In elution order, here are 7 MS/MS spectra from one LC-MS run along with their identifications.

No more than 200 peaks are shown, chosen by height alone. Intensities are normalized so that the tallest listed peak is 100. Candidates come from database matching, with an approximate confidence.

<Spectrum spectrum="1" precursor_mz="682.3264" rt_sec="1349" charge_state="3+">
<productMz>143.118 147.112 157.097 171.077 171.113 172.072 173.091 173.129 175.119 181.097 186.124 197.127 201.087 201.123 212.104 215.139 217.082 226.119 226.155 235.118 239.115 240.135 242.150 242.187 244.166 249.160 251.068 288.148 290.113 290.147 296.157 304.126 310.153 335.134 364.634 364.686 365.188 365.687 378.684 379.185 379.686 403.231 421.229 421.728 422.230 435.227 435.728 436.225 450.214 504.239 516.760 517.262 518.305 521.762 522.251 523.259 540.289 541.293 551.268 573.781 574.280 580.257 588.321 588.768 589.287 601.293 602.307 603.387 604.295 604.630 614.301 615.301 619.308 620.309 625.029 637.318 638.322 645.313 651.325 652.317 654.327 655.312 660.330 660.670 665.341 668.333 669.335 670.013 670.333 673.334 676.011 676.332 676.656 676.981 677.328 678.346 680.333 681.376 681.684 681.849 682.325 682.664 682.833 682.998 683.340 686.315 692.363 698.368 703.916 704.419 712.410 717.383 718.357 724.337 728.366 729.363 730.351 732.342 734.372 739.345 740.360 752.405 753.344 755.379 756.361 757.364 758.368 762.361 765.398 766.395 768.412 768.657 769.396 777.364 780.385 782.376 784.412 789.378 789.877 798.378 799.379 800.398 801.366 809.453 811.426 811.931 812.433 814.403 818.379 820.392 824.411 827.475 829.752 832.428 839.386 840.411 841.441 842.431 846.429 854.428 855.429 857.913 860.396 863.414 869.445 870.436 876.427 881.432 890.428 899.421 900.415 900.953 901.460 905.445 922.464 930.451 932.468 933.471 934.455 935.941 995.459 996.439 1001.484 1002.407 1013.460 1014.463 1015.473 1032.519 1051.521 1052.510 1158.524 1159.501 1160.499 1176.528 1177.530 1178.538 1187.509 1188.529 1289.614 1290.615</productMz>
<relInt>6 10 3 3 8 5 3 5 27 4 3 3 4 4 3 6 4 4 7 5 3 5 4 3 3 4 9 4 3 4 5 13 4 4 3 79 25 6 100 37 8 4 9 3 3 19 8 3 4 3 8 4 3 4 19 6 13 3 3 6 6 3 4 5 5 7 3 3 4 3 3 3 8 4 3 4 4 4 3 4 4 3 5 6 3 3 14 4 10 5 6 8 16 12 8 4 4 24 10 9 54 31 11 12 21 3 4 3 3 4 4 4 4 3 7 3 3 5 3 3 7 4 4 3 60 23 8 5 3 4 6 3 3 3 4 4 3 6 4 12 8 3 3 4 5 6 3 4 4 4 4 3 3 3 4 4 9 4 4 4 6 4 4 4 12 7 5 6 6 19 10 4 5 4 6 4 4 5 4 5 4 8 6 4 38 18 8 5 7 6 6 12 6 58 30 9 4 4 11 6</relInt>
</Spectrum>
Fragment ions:
b6++	378.684
b6	756.361
y9	1176.528
precursor+++	682.325
y8	1013.460
b6++ isotope	379.185
precursor+++ isotope	682.664
y9 isotope	1177.530
y1	175.119
b6 isotope	757.364
b7++	435.227
y7	899.421
b4	522.251
y8 isotope	1014.463
precursor-NH3+++	676.656
y5	669.335
y4	540.289
y6	798.378
y9-NH3	1159.501
precursor+++ 2nd isotope	682.998
b7	869.445
y10	1289.614
y5 isotope	670.333
y9 2nd isotope	1178.538
b6 2nd isotope	758.368
y8-NH3	996.439
b7++ isotope	435.728
b6++ 2nd isotope	379.686
precursor-H2O+++	676.332
b8++	516.760
y6 isotope	799.379
y8 2nd isotope	1015.473
b5	619.308
a6	728.366
b5-H2O	601.293
y9-NH3 isotope	1160.499
b9++ isotope	574.280
b9++	573.781
b4 isotope	523.259
y9-H2O	1158.524
y10 isotope	1290.615
PH internal	235.118
y12++	762.361
y9++	588.768
b15++	935.941
b8	1032.519
y10++	645.313
b5++	310.153
b5 isotope	620.309
y5-NH3	652.317
y8-H2O	995.459
b12++	753.344
b8++ isotope	517.262
y2	290.147
y3	403.231
b2	288.148
y7++	450.214
y5-H2O	651.325
b6-NH3	739.345
a6 isotope	729.363
b7++ 2nd isotope	436.225
y9-NH3++	580.257
y4 isotope	541.293
b4-H2O	504.239
Assignment: MRFSPHIYNTEEHIDR [98%]
Modified residues: none
Monoisotopic mass: 2043.9585 Da
Explained intensity: 53%
Cleavages seen: 13 of 15
Measured neutral mass: 2043.957 Da
Residues whose order the peaks leave open: M1-R2, F3-S4

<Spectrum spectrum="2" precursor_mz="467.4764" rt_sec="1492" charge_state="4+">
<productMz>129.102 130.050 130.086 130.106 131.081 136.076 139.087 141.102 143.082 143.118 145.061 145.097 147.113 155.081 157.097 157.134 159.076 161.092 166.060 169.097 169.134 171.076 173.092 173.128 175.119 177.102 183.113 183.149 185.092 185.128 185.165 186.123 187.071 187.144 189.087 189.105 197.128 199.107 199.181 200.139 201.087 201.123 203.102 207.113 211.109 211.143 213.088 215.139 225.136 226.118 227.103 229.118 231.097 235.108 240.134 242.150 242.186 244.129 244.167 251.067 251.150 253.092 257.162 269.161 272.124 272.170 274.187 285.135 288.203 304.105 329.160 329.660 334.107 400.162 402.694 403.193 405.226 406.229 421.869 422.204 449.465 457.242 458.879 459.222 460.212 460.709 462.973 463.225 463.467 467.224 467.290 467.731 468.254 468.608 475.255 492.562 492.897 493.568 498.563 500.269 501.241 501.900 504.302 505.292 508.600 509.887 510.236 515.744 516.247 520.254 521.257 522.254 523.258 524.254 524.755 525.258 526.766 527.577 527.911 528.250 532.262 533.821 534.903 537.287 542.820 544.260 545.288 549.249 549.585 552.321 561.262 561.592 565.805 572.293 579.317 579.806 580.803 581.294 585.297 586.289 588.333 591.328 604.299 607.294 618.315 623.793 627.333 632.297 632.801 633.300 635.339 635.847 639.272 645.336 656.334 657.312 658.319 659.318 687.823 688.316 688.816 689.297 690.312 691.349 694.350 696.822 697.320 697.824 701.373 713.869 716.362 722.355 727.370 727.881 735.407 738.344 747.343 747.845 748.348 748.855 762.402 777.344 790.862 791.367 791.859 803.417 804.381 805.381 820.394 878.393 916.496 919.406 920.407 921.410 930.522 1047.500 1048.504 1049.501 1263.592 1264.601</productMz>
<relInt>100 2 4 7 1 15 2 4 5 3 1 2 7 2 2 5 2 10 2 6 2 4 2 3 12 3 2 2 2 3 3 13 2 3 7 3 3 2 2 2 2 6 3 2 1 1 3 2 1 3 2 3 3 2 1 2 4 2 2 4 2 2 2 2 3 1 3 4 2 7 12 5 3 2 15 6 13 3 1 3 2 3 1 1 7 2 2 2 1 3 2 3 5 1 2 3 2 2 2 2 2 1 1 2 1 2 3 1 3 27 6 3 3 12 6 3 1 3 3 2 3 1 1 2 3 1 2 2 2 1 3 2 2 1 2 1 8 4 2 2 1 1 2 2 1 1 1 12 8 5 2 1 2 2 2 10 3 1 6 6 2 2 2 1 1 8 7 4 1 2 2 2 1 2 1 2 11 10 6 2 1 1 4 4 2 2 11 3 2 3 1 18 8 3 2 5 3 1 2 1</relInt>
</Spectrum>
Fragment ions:
y4	520.254
y7	919.406
y6++	402.694
b2	186.123
y3	405.226
y10++	632.297
y1	175.119
y5++	329.160
y8++	524.254
y6	804.381
y12++	747.343
y5	657.312
TS-CO internal	161.092
y12++ isotope	747.845
y11++	696.822
y7 isotope	920.407
y10++ isotope	632.801
y9++	580.803
y7++	460.212
TS internal	189.087
y11++ isotope	697.320
y6++ isotope	403.193
y4 isotope	521.257
y11-H2O++	687.823
b2-NH3	169.097
y8++ isotope	524.755
y11-NH3++	688.316
y12++ 2nd isotope	748.348
y8	1047.500
y5++ isotope	329.660
y10++ 2nd isotope	633.300
TS-H2O internal	171.076
y13++	790.862
y13++ isotope	791.367
FH internal	285.135
y11++ 2nd isotope	697.824
LK internal	242.186
TEC internal	334.107
TE internal	231.097
y5 isotope	658.319
y7 2nd isotope	921.410
b10++	532.262
TE-H2O internal	213.088
y6 isotope	805.381
y3 isotope	406.229
y2	274.187
y13+++ isotope	527.911
y8 isotope	1048.504
y13+++	527.577
y14+++	561.262
y8++ 2nd isotope	525.258
TE-CO internal	203.102
b5-H2O	457.242
b3-H2O	269.161
y7++ isotope	460.709
b7-H2O	689.297
y12-H2O++	738.344
precursor-H2O++++ isotope	463.225
KD internal	244.129
b6	604.299
y12++ 3rd isotope	748.855
y12+++	498.563
y10	1263.592
y14+++ isotope	561.592
y11-NH3++ isotope	688.816
DFH internal	400.162
y13+++ 2nd isotope	528.250
b5	475.255
HD internal	253.092
y2-NH3	257.162
precursor-H2O++++	462.973
y5 2nd isotope	659.318
y10+++	421.869
y8-NH3++	515.744
y8 2nd isotope	1049.501
y10-NH3++	623.793
y10 isotope	1264.601
Assignment: GKTSTECLKDFHDMVR [90%]
Measured neutral mass: 1865.876 Da

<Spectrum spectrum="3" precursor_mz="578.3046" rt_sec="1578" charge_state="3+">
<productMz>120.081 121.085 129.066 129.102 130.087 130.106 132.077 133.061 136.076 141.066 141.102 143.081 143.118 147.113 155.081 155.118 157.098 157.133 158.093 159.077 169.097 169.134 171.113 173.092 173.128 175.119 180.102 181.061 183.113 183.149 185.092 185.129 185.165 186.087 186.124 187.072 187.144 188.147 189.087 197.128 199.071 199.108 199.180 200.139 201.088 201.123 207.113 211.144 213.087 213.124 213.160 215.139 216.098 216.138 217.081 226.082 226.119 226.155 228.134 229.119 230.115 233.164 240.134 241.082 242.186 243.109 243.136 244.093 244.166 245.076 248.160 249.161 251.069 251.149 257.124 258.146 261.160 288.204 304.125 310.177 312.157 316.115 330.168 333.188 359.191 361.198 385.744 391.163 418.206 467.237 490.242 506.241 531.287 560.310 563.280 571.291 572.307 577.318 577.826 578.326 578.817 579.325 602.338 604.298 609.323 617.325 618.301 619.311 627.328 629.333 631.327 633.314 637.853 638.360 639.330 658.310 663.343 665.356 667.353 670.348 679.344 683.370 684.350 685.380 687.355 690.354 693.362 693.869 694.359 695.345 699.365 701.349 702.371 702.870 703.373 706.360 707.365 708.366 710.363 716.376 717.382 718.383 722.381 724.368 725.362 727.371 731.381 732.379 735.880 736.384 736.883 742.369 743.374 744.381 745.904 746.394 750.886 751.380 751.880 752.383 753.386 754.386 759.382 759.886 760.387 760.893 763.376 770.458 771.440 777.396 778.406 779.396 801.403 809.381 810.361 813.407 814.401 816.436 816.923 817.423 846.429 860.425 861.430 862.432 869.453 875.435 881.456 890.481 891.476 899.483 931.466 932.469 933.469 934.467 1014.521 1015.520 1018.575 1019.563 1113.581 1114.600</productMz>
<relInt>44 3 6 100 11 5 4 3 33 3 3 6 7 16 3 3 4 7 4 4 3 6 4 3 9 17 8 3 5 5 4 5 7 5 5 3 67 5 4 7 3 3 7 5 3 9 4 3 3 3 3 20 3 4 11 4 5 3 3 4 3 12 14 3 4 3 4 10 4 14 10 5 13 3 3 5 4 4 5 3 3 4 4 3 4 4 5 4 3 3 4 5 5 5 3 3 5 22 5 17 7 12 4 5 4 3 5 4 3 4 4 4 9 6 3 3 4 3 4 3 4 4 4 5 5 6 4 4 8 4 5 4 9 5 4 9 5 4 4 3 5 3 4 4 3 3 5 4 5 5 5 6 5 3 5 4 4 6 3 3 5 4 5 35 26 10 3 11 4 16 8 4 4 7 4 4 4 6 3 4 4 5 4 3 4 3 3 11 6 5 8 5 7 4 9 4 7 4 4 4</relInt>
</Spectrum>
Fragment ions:
y1-H2O	129.102
a2	187.144
y14++	759.886
y14++ isotope	760.387
b2	215.139
y1	147.113
y7	777.396
y1-NH3	130.087
y8	890.481
y14++ 2nd isotope	760.893
y2	248.160
y6	706.360
y13++	702.371
y12++	637.853
y3-H2O++	180.102
y7 isotope	778.406
b2-H2O	197.128
y9	1018.575
y14-NH3++	751.380
y8 isotope	891.476
y12++ isotope	638.360
y15++	816.436
a2 isotope	188.147
y4	506.241
precursor-H2O+++	572.307
y6 isotope	707.365
y1-H2O isotope	130.106
y13++ isotope	702.870
y7-H2O	759.382
y13-H2O++	693.362
y3-H2O	359.191
y13++ 2nd isotope	703.373
b3	330.168
y6 2nd isotope	708.366
y12-NH3++	629.333
y11++	602.338
y14-H2O++	750.886
DEA internal	316.115
y13-H2O++ isotope	693.869
y14-NH3++ 2nd isotope	752.383
b13-NH3++	670.348
y14-NH3++ isotope	751.880
b3-H2O	312.157
AGQ internal	257.124
Assignment: TLDEAGQKIASLEETK [99%]
Modified residues: none
Monoisotopic mass: 1731.8891 Da
Explained intensity: 37%
Cleavages seen: 12 of 15
Measured neutral mass: 1731.892 Da
Residues whose order the peaks leave open: G6-Q7, S11-L12

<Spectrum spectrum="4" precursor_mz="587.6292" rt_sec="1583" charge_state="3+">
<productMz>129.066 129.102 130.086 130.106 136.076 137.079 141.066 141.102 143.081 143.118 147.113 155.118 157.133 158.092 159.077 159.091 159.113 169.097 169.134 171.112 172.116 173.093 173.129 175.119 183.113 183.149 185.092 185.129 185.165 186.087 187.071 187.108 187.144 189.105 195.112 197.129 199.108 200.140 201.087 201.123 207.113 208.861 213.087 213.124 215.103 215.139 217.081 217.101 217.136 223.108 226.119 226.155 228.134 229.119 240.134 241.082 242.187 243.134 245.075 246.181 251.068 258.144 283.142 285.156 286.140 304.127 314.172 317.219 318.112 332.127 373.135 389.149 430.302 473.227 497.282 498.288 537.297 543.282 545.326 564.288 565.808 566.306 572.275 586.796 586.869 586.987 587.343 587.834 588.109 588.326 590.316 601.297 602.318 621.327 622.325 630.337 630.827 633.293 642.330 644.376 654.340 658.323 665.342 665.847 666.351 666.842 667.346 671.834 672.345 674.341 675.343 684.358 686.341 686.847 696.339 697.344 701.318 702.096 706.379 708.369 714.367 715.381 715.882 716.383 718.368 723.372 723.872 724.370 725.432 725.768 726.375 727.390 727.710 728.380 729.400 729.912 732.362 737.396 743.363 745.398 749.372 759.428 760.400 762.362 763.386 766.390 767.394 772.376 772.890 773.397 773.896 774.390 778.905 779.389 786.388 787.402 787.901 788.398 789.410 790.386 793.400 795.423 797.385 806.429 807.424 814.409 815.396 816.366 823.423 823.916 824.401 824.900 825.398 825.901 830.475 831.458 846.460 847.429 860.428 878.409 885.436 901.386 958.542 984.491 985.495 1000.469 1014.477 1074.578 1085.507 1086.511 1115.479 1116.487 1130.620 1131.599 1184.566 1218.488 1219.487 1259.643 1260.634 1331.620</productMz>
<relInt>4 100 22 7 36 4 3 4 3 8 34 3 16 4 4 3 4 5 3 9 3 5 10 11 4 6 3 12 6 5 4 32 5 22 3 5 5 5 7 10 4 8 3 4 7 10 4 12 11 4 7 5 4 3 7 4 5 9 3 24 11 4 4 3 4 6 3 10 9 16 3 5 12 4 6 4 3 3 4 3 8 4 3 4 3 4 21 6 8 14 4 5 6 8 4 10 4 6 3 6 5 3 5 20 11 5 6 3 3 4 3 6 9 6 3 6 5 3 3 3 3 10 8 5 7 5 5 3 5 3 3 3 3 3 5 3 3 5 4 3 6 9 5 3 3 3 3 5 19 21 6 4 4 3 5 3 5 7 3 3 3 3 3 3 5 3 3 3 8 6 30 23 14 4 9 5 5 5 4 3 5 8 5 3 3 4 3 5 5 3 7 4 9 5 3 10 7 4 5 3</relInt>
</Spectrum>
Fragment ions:
y1-H2O	129.102
y1	147.113
y16++	824.401
y2	246.181
y16++ isotope	824.900
y1-NH3	130.086
a2	189.105
y15++ isotope	773.397
y13++	665.847
y15++	772.890
b3	332.127
y16++ 2nd isotope	825.398
y4	430.302
b2	217.101
y13++ isotope	666.351
y12++	630.337
y14++	715.381
y3	317.219
CDV internal	318.112
y11	1130.620
y8	830.475
y7	759.428
y14++ isotope	715.882
y11++	565.808
y12-H2O++	621.327
y1-H2O isotope	130.106
y15++ 2nd isotope	773.896
CDVA internal	389.149
y14++ 2nd isotope	716.383
y16++ 3rd isotope	825.901
y11++ isotope	566.306
y3++	159.113
y5	545.326
DVA internal	286.140
y12	1259.643
AEGD internal	373.135
y10++	537.297
y14-H2O++	706.379
y16-H2O++	815.396
Assignment: ICDVAEGDKADVDIAVK [90%]
Measured neutral mass: 1759.866 Da

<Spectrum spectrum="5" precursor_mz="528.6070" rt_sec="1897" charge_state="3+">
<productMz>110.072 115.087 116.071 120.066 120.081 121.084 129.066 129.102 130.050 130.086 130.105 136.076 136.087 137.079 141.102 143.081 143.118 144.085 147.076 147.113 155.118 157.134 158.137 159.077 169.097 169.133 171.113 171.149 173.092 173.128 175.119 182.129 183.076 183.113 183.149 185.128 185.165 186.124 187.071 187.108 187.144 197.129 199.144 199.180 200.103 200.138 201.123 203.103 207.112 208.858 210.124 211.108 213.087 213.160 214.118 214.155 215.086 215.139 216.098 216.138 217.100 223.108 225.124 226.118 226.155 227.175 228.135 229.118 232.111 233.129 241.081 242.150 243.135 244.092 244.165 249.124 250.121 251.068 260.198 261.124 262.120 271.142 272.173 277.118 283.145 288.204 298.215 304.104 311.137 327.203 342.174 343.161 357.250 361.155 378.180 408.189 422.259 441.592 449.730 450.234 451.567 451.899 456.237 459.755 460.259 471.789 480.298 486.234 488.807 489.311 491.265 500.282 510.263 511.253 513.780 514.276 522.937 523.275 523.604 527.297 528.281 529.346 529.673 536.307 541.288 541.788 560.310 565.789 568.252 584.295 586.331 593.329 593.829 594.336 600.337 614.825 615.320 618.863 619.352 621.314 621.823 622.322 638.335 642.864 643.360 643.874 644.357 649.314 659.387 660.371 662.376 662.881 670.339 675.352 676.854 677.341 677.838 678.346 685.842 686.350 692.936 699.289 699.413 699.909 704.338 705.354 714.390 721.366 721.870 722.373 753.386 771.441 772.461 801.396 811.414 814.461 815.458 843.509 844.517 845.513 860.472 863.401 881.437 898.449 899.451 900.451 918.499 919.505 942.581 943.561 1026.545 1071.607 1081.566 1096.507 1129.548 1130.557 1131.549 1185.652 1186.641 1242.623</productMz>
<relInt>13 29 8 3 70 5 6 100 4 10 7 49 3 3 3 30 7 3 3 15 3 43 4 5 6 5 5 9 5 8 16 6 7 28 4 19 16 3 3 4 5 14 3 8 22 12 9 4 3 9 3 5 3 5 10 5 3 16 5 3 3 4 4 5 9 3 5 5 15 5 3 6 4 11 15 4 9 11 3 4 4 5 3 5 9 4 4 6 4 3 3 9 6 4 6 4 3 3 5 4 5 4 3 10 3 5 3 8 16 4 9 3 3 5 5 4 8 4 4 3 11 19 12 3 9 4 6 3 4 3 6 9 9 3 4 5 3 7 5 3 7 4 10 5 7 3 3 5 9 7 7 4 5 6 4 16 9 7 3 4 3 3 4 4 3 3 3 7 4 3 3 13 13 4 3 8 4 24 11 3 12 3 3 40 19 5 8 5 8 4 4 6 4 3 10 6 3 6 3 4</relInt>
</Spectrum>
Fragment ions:
y1-H2O	129.102
imm F	120.081
imm Y	136.076
y7	898.449
b2	143.081
a2	115.087
y7 isotope	899.451
y11-NH3++	677.341
y1	147.113
y2-H2O	232.111
y9	1129.548
y1-NH3	130.086
b3	214.118
y5	638.335
y4	491.265
y11-NH3++ isotope	677.838
y2	250.121
precursor-NH3+++	522.937
y10++	621.823
y1-H2O isotope	130.105
y11-NH3++ 2nd isotope	678.346
y12++	721.366
y9 isotope	1130.557
y3	378.180
AAQ internal	271.142
y7++	449.730
imm F isotope	121.084
y7 2nd isotope	900.451
y8++	513.780
y6	801.396
y10++ isotope	622.322
y12++ isotope	721.870
PYF internal	408.189
y3-NH3	361.155
y7++ isotope	450.234
y10	1242.623
y8	1026.545
precursor-NH3+++ isotope	523.275
imm Y isotope	137.079
y5-NH3	621.314
y12++ 2nd isotope	722.373
y11++	685.842
a3	186.124
b4	342.174
b2 isotope	144.085
Assignment: AAAQICKPYFLQCK [90%]
Measured neutral mass: 1582.799 Da

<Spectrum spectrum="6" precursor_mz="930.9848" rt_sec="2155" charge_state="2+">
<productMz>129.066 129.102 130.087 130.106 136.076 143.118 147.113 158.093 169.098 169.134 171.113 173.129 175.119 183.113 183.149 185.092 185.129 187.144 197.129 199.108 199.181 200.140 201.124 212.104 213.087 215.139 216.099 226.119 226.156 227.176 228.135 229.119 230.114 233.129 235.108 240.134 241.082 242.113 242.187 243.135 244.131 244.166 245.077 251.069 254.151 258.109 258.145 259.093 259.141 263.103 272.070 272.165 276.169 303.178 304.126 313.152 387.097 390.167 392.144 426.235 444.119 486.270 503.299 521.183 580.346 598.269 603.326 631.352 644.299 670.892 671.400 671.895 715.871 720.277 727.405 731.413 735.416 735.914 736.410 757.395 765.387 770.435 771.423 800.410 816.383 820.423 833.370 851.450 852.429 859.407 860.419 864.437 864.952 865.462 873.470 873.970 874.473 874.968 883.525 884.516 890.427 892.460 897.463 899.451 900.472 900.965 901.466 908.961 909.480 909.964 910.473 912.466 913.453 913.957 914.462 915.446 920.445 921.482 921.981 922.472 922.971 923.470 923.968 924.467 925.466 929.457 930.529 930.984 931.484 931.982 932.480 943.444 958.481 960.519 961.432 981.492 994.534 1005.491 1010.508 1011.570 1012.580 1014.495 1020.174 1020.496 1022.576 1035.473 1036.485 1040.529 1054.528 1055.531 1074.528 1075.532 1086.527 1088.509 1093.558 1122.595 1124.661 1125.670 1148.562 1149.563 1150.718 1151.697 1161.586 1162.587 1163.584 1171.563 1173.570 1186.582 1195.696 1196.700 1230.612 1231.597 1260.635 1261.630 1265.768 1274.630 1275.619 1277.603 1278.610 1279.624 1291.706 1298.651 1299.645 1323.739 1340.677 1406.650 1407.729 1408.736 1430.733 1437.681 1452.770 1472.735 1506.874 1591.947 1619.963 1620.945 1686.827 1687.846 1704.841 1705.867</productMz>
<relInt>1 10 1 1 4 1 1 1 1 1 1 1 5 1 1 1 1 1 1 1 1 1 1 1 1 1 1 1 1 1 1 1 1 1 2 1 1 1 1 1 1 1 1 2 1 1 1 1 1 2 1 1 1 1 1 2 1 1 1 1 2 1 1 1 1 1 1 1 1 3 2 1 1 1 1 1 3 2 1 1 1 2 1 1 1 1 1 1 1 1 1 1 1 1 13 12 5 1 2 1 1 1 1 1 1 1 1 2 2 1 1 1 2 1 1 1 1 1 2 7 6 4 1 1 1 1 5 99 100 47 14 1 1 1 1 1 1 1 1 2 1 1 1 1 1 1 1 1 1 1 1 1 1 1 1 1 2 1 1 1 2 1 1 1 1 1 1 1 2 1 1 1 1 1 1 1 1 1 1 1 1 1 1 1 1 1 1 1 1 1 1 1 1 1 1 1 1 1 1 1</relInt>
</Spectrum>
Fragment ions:
precursor++ isotope	931.484
precursor++	930.984
precursor++ 2nd isotope	931.982
precursor++ 3rd isotope	932.480
y14++	873.470
y14++ isotope	873.970
precursor-NH3++	922.472
precursor-NH3++ isotope	922.971
y14++ 2nd isotope	874.473
y1	175.119
precursor-NH3++ 2nd isotope	923.470
y11++	670.892
y12++	735.416
precursor-H2O++	921.981
y8-NH3	1011.570
a2	235.108
b2	263.103
y10-NH3	1195.696
y12++ isotope	735.914
y9-NH3	1124.661
y7-NH3	883.525
y6-NH3	770.435
b6	720.277
y14++ 3rd isotope	874.968
b3	392.144
y2	276.169
y5	631.352
y8-NH3 isotope	1012.580
y10-NH3 isotope	1196.700
EE internal	259.093
b14	1686.827
LT internal	215.139
y9-NH3 isotope	1125.670
LT-H2O internal	197.129
NL internal	228.135
b4	521.183
y2-NH3	259.141
y14-NH3++	864.952
y11-NH3	1323.739
b7	833.370
b10	1230.612
precursor-NH3++ 3rd isotope	923.968
EE-H2O internal	241.082
EQ internal	258.109
EQ-CO internal	230.114
y12++ 2nd isotope	736.410
b12	1472.735
b9	1074.528
y12-NH3	1452.770
b9 isotope	1075.532
y4-NH3	486.270
NL-CO internal	200.140
y4	503.299
b8	961.432
LT-CO internal	187.144
b11-H2O	1340.677
AL internal	185.129
y1-NH3	158.093
Assignment: DFEEQALQLRQNLTR [99%]
Modified residues: none
Monoisotopic mass: 1859.9490 Da
Explained intensity: 73%
Cleavages seen: 13 of 14
Measured neutral mass: 1859.955 Da
Residues whose order the peaks leave open: Q5-A6

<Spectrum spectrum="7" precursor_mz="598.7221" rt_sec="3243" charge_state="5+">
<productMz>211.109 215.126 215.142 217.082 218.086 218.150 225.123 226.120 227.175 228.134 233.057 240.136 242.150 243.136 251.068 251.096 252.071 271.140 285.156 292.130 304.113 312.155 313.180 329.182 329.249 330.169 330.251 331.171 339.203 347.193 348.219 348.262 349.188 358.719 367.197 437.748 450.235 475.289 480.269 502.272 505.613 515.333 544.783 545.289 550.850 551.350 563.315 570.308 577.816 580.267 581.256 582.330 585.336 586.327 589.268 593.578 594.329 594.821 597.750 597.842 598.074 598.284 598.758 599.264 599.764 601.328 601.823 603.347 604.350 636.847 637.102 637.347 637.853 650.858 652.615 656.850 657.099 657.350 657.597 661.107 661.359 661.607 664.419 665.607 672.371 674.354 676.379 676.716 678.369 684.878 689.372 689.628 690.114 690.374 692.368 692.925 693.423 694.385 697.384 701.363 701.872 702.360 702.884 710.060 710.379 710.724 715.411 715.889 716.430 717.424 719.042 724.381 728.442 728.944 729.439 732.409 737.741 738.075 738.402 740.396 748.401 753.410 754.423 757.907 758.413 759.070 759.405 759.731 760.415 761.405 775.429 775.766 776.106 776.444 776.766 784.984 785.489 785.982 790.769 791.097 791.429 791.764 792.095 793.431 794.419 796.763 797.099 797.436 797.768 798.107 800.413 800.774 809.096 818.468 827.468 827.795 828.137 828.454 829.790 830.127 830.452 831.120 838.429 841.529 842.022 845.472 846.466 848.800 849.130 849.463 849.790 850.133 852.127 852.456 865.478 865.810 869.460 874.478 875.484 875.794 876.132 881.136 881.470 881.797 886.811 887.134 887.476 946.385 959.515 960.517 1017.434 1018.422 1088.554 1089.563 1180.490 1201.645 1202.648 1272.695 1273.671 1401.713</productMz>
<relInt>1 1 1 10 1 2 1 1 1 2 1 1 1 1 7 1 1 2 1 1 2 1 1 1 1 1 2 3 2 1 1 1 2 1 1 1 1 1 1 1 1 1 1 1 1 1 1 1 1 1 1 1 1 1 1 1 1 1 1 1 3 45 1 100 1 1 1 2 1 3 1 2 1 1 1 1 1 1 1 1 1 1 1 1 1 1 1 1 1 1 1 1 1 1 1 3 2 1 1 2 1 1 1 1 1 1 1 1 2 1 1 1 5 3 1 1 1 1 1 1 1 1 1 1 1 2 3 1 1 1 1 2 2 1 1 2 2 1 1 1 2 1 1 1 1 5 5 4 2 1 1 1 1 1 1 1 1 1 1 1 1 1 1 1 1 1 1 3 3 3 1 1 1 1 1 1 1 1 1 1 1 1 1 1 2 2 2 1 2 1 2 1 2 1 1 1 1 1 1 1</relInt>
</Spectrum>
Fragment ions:
b2	217.082
y14++	728.442
y14++ isotope	728.944
y13++	692.925
y15++	784.984
b10	1017.434
y13++ isotope	693.423
b26+++	887.134
b26+++ isotope	887.476
y15++ isotope	785.489
y10++	550.850
b2 isotope	218.086
y16++	841.529
b11	1180.490
y12++	664.419
y10++ isotope	551.350
b9	946.385
Assignment: SEFTDHASAAYQILAGNLATAIKTALRR [90%]
Modified residues: none
Monoisotopic mass: 2988.5781 Da
Explained intensity: 10%
Cleavages seen: 11 of 27
Measured neutral mass: 2988.574 Da
Residues whose order the peaks leave open: S1-E2, F3-A9, N17-L18, A19-L26

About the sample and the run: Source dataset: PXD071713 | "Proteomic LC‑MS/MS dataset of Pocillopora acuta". The specimen is from Pocillopora acuta. Recorded for this sample: material: whole larvae (pool of 10); time: planula larva. The proteins underwent trypsin digestion. These are HCD spectra acquired on Q Exactive HF.